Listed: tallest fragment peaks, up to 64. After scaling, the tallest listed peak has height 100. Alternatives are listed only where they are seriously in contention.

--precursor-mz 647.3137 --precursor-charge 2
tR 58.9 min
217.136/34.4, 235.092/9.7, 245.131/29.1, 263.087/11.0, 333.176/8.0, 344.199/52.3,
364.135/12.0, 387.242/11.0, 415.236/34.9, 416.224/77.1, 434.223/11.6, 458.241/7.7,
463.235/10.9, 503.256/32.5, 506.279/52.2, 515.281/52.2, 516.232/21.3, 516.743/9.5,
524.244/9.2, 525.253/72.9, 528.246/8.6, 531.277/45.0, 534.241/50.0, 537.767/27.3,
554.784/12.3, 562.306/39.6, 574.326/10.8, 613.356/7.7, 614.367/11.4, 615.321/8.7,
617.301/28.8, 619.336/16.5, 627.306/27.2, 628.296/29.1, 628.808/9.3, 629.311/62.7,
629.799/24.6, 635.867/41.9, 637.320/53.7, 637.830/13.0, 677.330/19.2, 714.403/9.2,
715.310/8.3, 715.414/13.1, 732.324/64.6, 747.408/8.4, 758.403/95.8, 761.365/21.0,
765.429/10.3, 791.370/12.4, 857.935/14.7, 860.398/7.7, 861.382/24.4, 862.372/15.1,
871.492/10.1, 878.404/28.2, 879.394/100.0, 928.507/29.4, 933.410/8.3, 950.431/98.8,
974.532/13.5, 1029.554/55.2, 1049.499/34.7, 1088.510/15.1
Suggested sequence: MLVAFDNSPSGR - 0.99
PTMs: none; Bond coverage: 7 of 11; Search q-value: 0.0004
Annotation: 879.394 [y8], 950.431 [y9], 416.224 [y4], 525.253 [y10++], 732.324 [y7], 344.199 [b3], 562.306 [b5], 415.236 [b4], 1049.499 [y10], 217.136 [a2], 503.256 [y5], 245.131 [b2], 617.301 [y6], 878.404 [b8], 861.382 [b8-NH3], 677.330 [b6], 862.372 [y8-NH3], 791.370 [b7], 387.242 [a4], 516.743 [y10-NH3++], 933.410 [y9-NH3], 860.398 [b8-H2O]

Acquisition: The enzyme used for digestion was trypsin. Mass spectrometer LTQ Orbitrap Velos, fragmentation CID.